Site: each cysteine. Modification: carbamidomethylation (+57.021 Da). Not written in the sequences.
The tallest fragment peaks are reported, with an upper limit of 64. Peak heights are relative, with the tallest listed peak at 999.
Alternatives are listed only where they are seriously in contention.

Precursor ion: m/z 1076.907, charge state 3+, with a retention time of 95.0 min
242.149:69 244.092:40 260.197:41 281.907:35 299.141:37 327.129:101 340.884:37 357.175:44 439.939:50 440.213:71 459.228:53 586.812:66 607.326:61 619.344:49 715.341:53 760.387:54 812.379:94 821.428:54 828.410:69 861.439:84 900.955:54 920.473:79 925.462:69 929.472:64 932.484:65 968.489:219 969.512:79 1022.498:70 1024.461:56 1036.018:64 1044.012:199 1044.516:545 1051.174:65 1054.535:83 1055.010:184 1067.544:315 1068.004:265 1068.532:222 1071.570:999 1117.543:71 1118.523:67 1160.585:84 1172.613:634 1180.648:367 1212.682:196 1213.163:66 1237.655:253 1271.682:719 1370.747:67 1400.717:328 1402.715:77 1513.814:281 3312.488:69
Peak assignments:
m/z 242.15: int. LQ
m/z 244.09: int. QD
m/z 260.20: y2
m/z 357.18: int. LQD
m/z 586.81: y10^2
m/z 619.34: b13^2
m/z 760.39: y6
m/z 821.43: b16^2
m/z 861.44: y7
m/z 920.47: b18-18^2
m/z 929.47: b18^2
m/z 968.49: b10
m/z 1054.54: y9-17
m/z 1067.54: b11
m/z 1071.57: y9
m/z 1172.61: y10
m/z 1180.65: b12
m/z 1237.66: b13
m/z 1271.68: y11
m/z 1370.75: y12
m/z 1400.72: b14
m/z 1513.81: b15
Interpretation: FNAVAAAHSVVLGYLQDTVVTPLTQQEDIK selected as M+1, probable
Bonds covered: 14 of 29
Neutral mass: 3227.699 Da (M+1 peak)
Order taken from the database: F1-V10, D17-T18, P22-L23, Q25-D28, I29-K30

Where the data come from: Species: Homo sapiens. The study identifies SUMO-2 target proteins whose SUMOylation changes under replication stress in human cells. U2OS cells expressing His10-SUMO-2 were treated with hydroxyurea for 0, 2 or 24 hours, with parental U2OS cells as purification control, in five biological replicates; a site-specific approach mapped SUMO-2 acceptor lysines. Recorded for this sample: strain: U2OS; treatment: hydroxyurea; time: 24 h; extract: His10-SUMO-2 conjugate purification (denaturing). Protease: trypsin. How were the ions fragmented? By HCD.